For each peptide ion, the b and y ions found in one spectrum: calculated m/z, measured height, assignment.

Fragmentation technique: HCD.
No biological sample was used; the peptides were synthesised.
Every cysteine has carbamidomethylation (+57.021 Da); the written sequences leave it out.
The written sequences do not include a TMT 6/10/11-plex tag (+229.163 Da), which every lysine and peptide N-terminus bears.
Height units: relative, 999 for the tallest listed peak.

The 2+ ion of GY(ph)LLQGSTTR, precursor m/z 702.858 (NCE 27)
- 941.4695 : 350 = b6+
- 884.4481 : 969 = b5+
- 762.4105 : 160 = y7+
- 756.3895 : 509 = b4+
- 649.3264 : 330 = y6+
- 643.3054 : 310 = b3+
- 521.2678 : 869 = y5+
- 464.2463 : 240 = y4+
- 377.2143 : 290 = y3+
- 287.1917 : 190 = b1+
- 276.1666 : 250 = y2+
- 175.1190 : 999 = y1+

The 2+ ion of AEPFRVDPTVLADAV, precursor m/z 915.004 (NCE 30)
- 1454.8204 : 20 = b11+
- 1399.7579 : 40 = y13+
- 1341.7365 : 20 = b10+
- 1044.5675 : 210 = b7+
- 856.4645 : 230 = b14++
- 830.4722 : 10 = b5+
- 820.9459 : 759 = b13++
- 785.4404 : 120 = y8+
- 763.4324 : 200 = b12++
- 727.9139 : 260 = b11++
- 674.3711 : 10 = b4+
- 671.3718 : 170 = b10++
- 621.8376 : 50 = b9++
- 522.7874 : 999 = b7++
- 488.2715 : 30 = y5+
- 430.2499 : 210 = b2+
- 375.1874 : 10 = y4+
- 304.1503 : 20 = y3+
- 301.2073 : 80 = b1+
- 189.1234 : 60 = y2+
- 118.0863 : 20 = y1+

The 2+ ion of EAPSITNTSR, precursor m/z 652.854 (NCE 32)
- 1130.5891 : 210 = b9+
- 1043.5570 : 110 = b8+
- 946.4952 : 819 = y9+
- 942.5094 : 210 = b7+
- 875.4581 : 999 = y8+
- 828.4664 : 260 = b6+
- 778.4053 : 80 = y7+
- 727.4188 : 430 = b5+
- 691.3734 : 50 = y6+
- 614.3347 : 310 = b4+
- 578.2892 : 90 = y5+
- 527.3027 : 30 = b3+
- 477.2416 : 50 = y4+
- 430.2499 : 729 = b2+
- 363.1987 : 60 = y3+
- 359.2128 : 679 = b1+
- 262.1510 : 60 = y2+
- 175.1190 : 360 = y1+

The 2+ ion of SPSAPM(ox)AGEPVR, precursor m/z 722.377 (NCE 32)
- 1269.6346 : 30 = b11+
- 1127.5514 : 290 = y11+
- 1073.5134 : 180 = b9+
- 1030.4987 : 20 = y10+
- 944.4709 : 20 = b8+
- 943.4666 : 20 = y9+
- 887.4494 : 30 = b7+
- 872.4294 : 90 = y8+
- 816.4123 : 20 = b6+
- 669.3769 : 80 = b5+
- 628.3413 : 70 = y6+
- 572.3242 : 310 = b4+
- 564.2793 : 100 = y11++
- 557.3042 : 30 = y5+
- 501.2870 : 70 = b3+
- 500.2827 : 20 = y4+
- 436.7184 : 40 = y8++
- 371.2401 : 490 = y3+
- 317.2022 : 999 = b1+
- 175.1190 : 230 = y1+

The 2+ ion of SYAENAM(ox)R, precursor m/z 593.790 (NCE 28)
- 1012.4607 : 350 = b7+
- 870.3774 : 140 = y7+
- 865.4253 : 909 = b6+
- 794.3882 : 629 = b5+
- 707.3141 : 100 = y6+
- 680.3453 : 949 = b4+
- 636.2770 : 40 = y5+
- 551.3027 : 340 = b3+
- 507.2344 : 350 = y4+
- 480.2656 : 240 = b2+
- 393.1915 : 50 = y3+
- 317.2022 : 420 = b1+
- 175.1190 : 999 = y1+

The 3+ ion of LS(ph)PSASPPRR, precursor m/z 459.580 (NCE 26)
- 765.3745 : 10 = b5+
- 694.3374 : 10 = b4+
- 683.3947 : 20 = y6+
- 612.3576 : 30 = y5+
- 601.8102 : 20 = b9++
- 525.3256 : 100 = y4+
- 510.2526 : 90 = b2+
- 434.2434 : 999 = y8++
- 428.2728 : 50 = y3+
- 343.2543 : 30 = b1+
- 342.2010 : 60 = y6++
- 306.6824 : 110 = y5++
- 263.1664 : 160 = y4++
- 175.1190 : 100 = y1+

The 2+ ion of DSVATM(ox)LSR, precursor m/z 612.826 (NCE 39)
- 1050.5339 : 11 = b8+
- 963.5018 : 22 = b7+
- 880.4557 : 33 = y8+
- 850.4178 : 89 = b6+
- 793.4236 : 22 = y7+
- 703.3824 : 411 = b5+
- 694.3552 : 22 = y6+
- 623.3181 : 11 = y5+
- 602.3347 : 577 = b4+
- 531.2976 : 488 = b3+
- 522.2704 : 11 = y4+
- 375.2350 : 178 = y3+
- 345.1971 : 733 = b1+
- 262.1510 : 155 = y2+
- 175.1190 : 999 = y1+